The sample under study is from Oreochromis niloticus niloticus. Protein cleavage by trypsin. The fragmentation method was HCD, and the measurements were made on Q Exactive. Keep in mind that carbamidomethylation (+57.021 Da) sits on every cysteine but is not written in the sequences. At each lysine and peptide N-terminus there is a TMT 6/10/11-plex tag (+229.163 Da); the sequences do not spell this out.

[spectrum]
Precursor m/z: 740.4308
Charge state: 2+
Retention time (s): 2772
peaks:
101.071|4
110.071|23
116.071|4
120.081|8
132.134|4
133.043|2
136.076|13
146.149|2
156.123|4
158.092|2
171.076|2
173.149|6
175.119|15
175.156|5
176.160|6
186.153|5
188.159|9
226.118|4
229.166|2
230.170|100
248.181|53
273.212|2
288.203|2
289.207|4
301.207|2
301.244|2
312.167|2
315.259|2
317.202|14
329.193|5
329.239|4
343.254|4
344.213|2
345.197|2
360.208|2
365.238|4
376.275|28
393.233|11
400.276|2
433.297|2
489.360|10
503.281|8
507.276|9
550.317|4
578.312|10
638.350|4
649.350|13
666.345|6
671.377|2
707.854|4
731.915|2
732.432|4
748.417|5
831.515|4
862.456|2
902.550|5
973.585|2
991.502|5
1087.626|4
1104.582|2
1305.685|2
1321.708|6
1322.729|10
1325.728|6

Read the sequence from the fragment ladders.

Precursor m/z = 740.4308, charge = 2+, neutral mass = 1478.847 Da.

From the C-terminus, the y series, with water plus one proton (19.018) as its origin:
y1 376.275: +357.257 = K(+229.16)
y2 489.360: +113.085 = L/I
y(n) 831.515: +342.155 = an unassigned stretch
y(n) 902.550: +71.035 = A
y(n) 973.585: +71.035 = A
y(n) 1087.626: +114.041 = N
From: last y ion; to: whole peptide (MH+); difference: 392.23 = Y with the terminal +229.16

b ions read from the N-terminal end; the starting point is a proton (1.007):
b1 393.233: +392.226 = Y with the terminal +229.16
b2 507.276: +114.043 = N
b3 578.312: +71.036 = A
b4 649.350: +71.038 = A
b5 748.417: +99.067 = V
b6 862.456: +114.039 = N
b7 991.502: +129.046 = E
b8 1104.582: +113.080 = L/I
MH+ less water exceeds the last b ion by 357.26, corresponding to K(+229.16)

The sequence assigned to this spectrum is YNAAVNEIK, and its computed mass is 1478.850 Da. Note that the steps do not separate L from I.

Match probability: 99%
Marked peaks: y1 (376.28), y2 (489.36), y5 (831.52), y6 (902.55), y7 (973.59), y8 (1087.63), b1 (393.23), b2 (507.28), b3 (578.31), b4 (649.35), b5 (748.42), b6 (862.46), b7 (991.50), b8 (1104.58), a1 (365.24), a3 (550.32), precursor-NH3²⁺ (731.92), immonium Y (136.08), cleaved tag (230.17)